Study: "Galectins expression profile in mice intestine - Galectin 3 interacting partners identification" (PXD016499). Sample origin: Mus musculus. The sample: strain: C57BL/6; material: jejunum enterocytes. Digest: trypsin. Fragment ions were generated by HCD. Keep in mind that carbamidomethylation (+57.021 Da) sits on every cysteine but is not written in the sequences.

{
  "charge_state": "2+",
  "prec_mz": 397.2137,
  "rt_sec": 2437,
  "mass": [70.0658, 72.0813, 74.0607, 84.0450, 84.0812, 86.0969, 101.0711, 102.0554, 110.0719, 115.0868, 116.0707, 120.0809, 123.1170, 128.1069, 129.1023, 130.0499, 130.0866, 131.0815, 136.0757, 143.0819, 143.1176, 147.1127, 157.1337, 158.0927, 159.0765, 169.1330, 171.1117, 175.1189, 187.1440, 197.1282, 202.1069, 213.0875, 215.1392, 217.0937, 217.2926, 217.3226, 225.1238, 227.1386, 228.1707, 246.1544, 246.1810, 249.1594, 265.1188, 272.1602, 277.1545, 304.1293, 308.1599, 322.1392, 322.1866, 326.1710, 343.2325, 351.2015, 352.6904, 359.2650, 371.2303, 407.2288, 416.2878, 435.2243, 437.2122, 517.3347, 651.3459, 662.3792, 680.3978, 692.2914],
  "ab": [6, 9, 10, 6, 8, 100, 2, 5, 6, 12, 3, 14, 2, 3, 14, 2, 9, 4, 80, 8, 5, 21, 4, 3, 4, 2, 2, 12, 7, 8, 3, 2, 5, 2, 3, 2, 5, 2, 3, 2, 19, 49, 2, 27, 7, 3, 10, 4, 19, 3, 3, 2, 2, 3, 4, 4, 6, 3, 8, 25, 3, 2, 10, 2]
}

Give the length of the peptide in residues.
7 amino acid residues.

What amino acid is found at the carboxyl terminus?
Arginine, symbol R.

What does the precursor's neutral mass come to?
792.413 Da, from (m/z − 1.00728) × 2.

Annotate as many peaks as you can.
ion	m/z
imm T	74.0607
imm L/I	86.0969
a_2	115.0868
imm F	120.0809
b_2	143.0819
y_1-NH3	158.0927
y_1	175.1189
y_2	322.1866
y_5++	326.1710
y_6-H2O++	352.6904
y_3	437.2122
y_5	651.3459

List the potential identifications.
{"AATLDFR": "85%"}

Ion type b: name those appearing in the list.
b2.

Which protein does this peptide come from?
L-fucose kinase (Fcsk, Q7TMC8), residues 540 to 546 (not unique: other genes encoding it, 1).